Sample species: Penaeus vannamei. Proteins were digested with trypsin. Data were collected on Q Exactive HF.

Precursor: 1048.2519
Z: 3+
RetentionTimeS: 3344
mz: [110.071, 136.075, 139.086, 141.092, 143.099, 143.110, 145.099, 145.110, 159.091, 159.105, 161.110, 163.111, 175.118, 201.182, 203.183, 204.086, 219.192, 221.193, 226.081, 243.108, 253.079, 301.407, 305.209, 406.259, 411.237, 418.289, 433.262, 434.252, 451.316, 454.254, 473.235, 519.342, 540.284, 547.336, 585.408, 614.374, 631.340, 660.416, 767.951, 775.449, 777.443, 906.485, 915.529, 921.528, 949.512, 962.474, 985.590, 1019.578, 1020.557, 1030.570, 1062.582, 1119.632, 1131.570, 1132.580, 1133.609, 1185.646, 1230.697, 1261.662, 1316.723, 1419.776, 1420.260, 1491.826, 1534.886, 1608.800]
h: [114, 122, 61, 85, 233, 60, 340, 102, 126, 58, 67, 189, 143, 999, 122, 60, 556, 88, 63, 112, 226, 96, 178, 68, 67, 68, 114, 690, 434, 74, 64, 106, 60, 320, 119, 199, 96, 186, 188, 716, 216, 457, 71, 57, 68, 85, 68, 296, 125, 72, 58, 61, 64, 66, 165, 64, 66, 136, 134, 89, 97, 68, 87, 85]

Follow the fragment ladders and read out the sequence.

The precursor at m/z 1048.2519 with charge 3+ has a neutral mass of 3141.734 Da.

y series (read from the C-terminus; start 19.018, water plus a proton):
y1 451.316: +432.298 = K(+304.21)
y2 614.374: +163.058 = Y
y3 777.443: +163.069 = Y
Whole peptide (MH+) minus the last y ion: 2365.30 = a gap, not read here

b series read N-terminus first; origin at a proton (1.007):
b1 434.252: +433.245 = E with the terminal +304.21
b2 547.336: +113.084 = L/I
b3 660.416: +113.080 = L/I
b4 775.449: +115.033 = D
b5 906.485: +131.036 = M
b6 1019.578: +113.093 = L/I
b7 1133.609: +114.031 = N
b8 1261.662: +128.053 = Q
b 1608.800: +347.138 = a gap, not read here

Between the cleavages of b 1608.800 and y 777.443, by the precursor mass: 757.51 = a gap, not read here

The steps fix (itraq8)-ELLDMLNQ<347.138><757.51>YYK(itraq8), where a mass stands for residues that they leave open. L stands for leucine or isoleucine, which have the same mass.

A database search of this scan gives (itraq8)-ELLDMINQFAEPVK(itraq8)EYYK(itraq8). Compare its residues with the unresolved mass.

347.138 = FAE (calculated 347.148)
757.51 = PVK(itraq8)E (calculated 757.464)
Total: 3141.719 Da calculated, 3141.734 Da from the precursor.

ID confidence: near certain
Assignments: 451.32: y1, 614.37: y2, 777.44: y3, 1534.89: y7, 767.95: y7²⁺, 1062.58: y12²⁺, 434.25: b1, 547.34: b2, 660.42: b3, 775.45: b4, 906.49: b5, 1019.58: b6, 1133.61: b7, 1261.66: b8, 1608.80: b11, 406.26: a1, 519.34: a2, 243.11: internal NQ, 921.53: internal PVK(itraq8)EY, 136.08: imm. Y, 305.21: cleaved tag